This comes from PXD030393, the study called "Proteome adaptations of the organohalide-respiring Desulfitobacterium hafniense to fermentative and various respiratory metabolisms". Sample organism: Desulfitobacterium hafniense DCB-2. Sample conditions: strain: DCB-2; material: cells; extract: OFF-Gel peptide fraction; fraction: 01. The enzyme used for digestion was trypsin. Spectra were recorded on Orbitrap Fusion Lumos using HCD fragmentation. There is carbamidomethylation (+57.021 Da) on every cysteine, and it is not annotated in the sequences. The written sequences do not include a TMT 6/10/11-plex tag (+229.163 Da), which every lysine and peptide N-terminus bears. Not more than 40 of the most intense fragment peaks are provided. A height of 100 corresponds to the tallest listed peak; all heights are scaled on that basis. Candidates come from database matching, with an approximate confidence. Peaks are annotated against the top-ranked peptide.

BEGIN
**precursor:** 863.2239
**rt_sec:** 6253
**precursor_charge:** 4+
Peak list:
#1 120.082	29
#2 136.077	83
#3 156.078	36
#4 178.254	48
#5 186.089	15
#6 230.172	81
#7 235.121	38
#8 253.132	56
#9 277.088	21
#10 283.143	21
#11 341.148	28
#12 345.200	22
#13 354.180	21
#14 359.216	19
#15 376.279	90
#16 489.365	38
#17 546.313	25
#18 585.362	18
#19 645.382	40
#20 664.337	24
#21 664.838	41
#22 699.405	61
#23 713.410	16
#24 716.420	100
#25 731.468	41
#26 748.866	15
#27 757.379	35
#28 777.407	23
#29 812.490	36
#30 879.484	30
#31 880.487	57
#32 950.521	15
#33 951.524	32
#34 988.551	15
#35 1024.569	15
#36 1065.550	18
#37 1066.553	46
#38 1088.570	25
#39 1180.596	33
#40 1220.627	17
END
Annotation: 376.279 [y1 +K] | 489.365 [y2 +I] | 731.468 [y4 +NQ] | 585.362 [b4] | 699.405 [b5 +N] | 812.490 [b6 +L] | 1088.570 [b8 +M[+15.9949]E] | 1024.569 [b8-CH4SO] | 283.143 [QPG internal] | 341.148 [QPD internal] | 354.180 [PGQA internal] | 230.172 [tag ion]
Best candidate: IGANNLM[+15.9949]EIQPDQPGQAVQADALVNQIK (confidence 0.90)
Modified residues: oxidation on M7; Elemental formula: C143[13C]8H251N39[15N]2O48S; Monoisotopic mass: 3448.8390 Da; Share of listed intensity explained: 33%; Source protein: VanW family protein (Dhaf_4437, B8FVP0); Location: 157-184; Stretches of unproven order: I1-N4, M7-E8, I9-V24, N25-Q26